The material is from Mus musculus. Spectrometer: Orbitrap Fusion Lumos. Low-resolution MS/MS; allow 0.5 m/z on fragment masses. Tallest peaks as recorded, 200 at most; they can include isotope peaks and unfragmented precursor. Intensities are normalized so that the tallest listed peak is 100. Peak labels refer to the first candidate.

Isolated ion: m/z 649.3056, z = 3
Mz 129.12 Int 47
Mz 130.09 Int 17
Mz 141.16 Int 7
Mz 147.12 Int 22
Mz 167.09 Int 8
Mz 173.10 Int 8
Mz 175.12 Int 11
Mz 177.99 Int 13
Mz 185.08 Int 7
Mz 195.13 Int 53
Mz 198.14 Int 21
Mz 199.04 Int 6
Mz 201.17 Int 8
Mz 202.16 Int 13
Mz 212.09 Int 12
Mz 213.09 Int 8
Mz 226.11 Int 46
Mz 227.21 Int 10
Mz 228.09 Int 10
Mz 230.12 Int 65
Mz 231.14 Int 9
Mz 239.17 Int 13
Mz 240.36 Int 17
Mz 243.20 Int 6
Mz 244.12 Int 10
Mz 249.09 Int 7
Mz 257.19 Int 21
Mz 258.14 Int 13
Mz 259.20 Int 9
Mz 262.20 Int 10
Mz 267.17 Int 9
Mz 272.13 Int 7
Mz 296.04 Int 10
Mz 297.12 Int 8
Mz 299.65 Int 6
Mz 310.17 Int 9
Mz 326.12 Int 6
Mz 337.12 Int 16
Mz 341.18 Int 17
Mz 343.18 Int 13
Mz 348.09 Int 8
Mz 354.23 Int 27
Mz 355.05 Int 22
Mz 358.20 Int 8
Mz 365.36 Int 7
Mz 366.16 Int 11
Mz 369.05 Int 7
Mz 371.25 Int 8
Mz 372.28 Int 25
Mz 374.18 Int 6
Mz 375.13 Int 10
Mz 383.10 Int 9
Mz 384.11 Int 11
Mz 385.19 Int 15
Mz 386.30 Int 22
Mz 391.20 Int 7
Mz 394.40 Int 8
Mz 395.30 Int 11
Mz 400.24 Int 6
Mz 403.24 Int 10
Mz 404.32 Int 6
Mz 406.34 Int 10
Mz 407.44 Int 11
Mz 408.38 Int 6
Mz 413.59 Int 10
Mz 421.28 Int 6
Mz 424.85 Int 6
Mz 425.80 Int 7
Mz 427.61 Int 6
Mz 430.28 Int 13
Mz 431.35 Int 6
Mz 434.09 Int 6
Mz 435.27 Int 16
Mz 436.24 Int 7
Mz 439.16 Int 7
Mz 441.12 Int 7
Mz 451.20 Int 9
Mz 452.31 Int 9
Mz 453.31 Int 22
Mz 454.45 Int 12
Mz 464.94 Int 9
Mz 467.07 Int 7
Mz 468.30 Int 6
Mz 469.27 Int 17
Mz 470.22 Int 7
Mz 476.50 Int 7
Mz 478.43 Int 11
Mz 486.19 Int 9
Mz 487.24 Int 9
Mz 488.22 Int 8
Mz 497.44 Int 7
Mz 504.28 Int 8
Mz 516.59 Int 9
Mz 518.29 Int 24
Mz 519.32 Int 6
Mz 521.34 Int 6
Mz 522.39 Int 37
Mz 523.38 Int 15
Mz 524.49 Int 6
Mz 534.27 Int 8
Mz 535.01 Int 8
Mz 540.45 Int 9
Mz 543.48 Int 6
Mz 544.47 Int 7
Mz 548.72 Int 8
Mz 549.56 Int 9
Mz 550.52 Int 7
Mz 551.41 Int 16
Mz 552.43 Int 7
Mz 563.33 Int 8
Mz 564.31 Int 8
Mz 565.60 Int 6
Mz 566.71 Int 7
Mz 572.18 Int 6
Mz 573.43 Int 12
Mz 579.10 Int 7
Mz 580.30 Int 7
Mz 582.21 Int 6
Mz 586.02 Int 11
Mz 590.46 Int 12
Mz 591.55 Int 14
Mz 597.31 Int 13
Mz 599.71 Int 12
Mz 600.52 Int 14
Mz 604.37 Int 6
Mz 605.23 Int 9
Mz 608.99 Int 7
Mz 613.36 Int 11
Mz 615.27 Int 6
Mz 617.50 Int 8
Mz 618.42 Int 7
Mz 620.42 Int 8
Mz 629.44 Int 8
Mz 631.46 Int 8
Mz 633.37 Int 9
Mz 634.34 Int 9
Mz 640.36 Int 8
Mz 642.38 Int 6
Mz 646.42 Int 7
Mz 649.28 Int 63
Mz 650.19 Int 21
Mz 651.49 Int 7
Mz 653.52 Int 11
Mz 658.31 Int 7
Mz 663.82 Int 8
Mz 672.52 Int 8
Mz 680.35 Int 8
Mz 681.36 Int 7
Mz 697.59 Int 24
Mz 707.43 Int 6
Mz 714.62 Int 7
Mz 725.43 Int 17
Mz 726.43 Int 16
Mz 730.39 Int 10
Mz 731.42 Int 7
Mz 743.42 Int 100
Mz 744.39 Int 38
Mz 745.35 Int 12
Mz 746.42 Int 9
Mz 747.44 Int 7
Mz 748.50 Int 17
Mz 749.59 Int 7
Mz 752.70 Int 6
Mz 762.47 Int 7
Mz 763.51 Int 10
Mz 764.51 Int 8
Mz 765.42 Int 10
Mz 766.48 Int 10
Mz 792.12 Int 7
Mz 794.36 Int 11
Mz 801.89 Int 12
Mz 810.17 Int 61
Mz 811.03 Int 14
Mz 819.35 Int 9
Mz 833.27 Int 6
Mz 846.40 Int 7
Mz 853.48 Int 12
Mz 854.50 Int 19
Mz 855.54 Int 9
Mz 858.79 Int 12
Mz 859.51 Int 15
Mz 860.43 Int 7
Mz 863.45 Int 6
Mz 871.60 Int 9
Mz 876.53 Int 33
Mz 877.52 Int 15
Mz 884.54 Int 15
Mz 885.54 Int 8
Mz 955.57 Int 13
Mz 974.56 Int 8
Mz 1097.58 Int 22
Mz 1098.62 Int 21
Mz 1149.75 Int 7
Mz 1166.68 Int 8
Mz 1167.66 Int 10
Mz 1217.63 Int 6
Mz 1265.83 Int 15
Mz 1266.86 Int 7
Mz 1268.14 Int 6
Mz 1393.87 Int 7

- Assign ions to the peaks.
  147.12 y1, 257.19 b2, 372.28 b3, 597.31 b5, 725.43 b6, 854.50 b7, 1265.83 b11, 633.37 b11 2+, 1393.87 b12, 697.59 b12 2+, 810.17 b14 2+, 230.12 y2-H3PO4, 358.20 y3-H3PO4, 239.17 b2-H2O, 354.23 b3-H2O, 707.43 b6-H2O, 129.12 y1-H2O or b2 2+, 855.54 b7 isotope, 1266.86 b11 isotope

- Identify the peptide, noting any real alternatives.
  QQDQPQEPSVKQPQT(ph)K (fairly high, 95%)

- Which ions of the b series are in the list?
  b2, b3, b5, b6, b7, b11, b12 and b14.

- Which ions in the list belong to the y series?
  y1.

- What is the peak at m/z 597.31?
  The ion b5 gives the peak at m/z 597.31; it corresponds to the first 5 residues (QQDQP), charge 1+.